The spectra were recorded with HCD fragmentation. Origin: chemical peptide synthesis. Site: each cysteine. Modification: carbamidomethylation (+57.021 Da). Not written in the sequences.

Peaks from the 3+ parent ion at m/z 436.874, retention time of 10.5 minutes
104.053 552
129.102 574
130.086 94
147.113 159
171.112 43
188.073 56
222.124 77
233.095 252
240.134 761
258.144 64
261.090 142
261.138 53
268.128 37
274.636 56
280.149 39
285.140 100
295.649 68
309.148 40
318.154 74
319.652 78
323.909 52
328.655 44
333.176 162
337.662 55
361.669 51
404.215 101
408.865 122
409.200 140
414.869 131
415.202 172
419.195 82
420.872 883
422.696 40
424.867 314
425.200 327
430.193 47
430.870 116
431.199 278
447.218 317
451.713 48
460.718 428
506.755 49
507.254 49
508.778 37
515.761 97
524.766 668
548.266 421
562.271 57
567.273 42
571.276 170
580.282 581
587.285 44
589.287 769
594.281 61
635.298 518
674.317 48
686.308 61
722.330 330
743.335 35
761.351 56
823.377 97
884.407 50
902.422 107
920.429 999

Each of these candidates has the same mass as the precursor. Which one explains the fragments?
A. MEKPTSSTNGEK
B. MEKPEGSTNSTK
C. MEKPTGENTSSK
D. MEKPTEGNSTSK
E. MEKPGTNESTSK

Answer: A
The b and y ions that match come to 19 for A, 7 for B, 10 for C, 10 for D and 7 for E.

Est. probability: 0.99
Peak assignments:
y(1)	147.11
y(3)	333.18
y(4)	447.22
y(5)	548.27
y(5)(2+)	274.64
y(6)	635.30
y(6)(2+)	318.15
y(7)	722.33
y(7)(2+)	361.67
y(8)	823.38
y(9)	920.43
y(9)(2+)	460.72
y(10)(2+)	524.77
y(11)(2+)	589.29
b(2)	261.09
b(5)	587.29
b(6)	674.32
b(6)(2+)	337.66
b(7)	761.35
y(1)-18	129.10
y(1)-17	130.09
y(2)-18	258.14
y(4)-17	430.19
y(6)-18(2+)	309.15
y(9)-18	902.42
y(9)-18(2+)	451.71
y(10)-18(2+)	515.76
y(11)-18(2+)	580.28
b(5)-18(2+)	285.14
b(6)-18(2+)	328.66
b(7)-18	743.34
b(8)-18(2+)	422.70
a(2)	233.10
precursor-18(3+)	430.87
precursor-17(3+)	431.20
Imm-M	104.05